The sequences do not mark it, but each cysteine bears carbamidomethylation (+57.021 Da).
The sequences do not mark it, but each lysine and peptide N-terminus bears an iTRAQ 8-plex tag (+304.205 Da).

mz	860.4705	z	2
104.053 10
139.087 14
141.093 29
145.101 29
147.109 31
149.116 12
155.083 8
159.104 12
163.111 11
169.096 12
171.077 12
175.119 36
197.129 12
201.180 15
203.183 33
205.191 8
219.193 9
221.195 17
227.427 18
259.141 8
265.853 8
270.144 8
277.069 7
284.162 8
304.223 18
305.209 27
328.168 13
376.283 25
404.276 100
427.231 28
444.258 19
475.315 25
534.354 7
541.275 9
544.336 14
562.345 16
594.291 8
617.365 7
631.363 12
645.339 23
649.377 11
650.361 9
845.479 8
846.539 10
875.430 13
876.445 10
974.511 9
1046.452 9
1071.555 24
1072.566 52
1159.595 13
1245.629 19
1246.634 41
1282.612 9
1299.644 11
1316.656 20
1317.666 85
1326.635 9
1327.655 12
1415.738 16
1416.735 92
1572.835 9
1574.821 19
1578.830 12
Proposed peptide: VASSPVMVSNPATR [very strong]
PTMs: only the fixed ones | Calculated monoisotopic mass: 1718.9292 Da | Intensity explained: 39% | Bonds covered: 9 of 13 | Protein: Host cell factor Kelch-repeats domain-containing protein (A0A8C2RFC7) | Residues: 429-442 | Neutral mass: 1718.926 Da | Stretches of unproven order: M7-V8, S9-N10, P11-T13
Annotation: 104.053 imm M; 175.119 y1; 259.141 y2-NH3; 270.144 PAT internal; 305.209 cleaved tag; 328.168 PVM internal; 376.283 a1; 404.276 b1; 427.231 y4-NH3; 444.258 y4; 475.315 b2; 534.354 a3; 541.275 y5-NH3; 544.336 b3-H2O; 562.345 b3; 631.363 b4-H2O; 645.339 y6; 649.377 b4; 875.430 y8; 974.511 y9; 1071.555 y10; 1245.629 y12; 1299.644 y13-NH3; 1316.656 y13

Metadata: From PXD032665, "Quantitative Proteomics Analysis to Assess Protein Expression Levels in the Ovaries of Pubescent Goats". Origin (species): Capra hircus. Sample details: strain: Anhui white goat; material: ovary; itraq mix: prepubertal and pubertal ovaries. Digestion was done with trypsin. Instrument used: Q Exactive HF.